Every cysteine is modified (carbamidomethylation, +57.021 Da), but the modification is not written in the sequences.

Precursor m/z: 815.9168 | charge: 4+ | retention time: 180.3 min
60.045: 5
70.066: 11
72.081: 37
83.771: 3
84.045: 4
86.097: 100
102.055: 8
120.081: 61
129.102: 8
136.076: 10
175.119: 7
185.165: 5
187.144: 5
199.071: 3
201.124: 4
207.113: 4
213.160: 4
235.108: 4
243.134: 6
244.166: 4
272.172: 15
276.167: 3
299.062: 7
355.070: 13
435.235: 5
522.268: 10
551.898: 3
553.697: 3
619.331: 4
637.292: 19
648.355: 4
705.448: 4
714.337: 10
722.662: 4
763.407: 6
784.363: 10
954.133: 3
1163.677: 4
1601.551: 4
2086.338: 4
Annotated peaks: 86.097 = immonium L/I | 120.081 = immonium F | 637.292 = y5 | 272.172 = y2 | 70.066 = immonium P | 522.268 = y4 | 136.076 = immonium Y | 784.363 = y6 | 102.055 = immonium E | 175.119 = y1 | 243.134 = internal IE | 60.045 = immonium S | 435.235 = y3 | 235.108 = internal SF | 84.045 = immonium E-H2O | 207.113 = internal SF-CO | 201.124 = internal SL
ID: TKESLLQSFSDLDKPLPTIESFFDSYPR
Estimated probability: 0.60
Other candidates: something else - 0.40

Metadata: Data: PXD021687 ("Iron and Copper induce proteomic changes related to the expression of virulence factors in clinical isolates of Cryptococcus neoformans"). Biological source: Cryptococcus neoformans VNI. Conditions of this sample: strain: clinical isolate 2807 (VNI); material: cytoplasmic protein extract of yeast cells; medium: minimal medium. Digestion: trypsin. These spectra were measured on Q Exactive HF.